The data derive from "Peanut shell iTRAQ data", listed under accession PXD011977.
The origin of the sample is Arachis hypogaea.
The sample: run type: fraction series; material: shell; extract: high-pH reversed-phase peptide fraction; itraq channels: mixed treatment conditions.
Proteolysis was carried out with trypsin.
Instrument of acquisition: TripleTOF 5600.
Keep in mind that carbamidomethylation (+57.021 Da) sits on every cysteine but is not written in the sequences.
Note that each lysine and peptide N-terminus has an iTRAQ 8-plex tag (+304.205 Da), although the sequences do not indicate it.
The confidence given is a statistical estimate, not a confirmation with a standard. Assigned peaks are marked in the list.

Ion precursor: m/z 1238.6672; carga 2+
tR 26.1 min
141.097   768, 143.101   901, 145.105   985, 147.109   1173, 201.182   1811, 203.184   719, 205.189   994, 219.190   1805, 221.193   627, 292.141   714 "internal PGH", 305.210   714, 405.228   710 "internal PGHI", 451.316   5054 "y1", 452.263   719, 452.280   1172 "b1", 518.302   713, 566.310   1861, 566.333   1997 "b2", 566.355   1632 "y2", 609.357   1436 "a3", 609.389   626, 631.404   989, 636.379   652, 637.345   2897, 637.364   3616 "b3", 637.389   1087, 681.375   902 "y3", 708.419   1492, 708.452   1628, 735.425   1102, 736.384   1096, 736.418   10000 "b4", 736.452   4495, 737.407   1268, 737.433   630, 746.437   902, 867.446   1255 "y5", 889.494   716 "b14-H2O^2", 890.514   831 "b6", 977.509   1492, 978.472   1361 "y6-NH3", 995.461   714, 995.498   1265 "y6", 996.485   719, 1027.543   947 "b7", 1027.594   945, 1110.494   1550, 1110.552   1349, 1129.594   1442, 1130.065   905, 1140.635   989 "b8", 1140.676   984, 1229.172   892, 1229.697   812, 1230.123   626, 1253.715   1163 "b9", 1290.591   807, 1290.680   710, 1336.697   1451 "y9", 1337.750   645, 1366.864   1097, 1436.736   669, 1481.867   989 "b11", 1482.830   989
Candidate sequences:
- FNAVPGHILIDQGEDDK [high]
Theoretical neutral mass: 2475.3219 Da
Precursor error: -0.8 ppm
Explained intensity: 43%
Backbone bonds with an ion: 13 of 16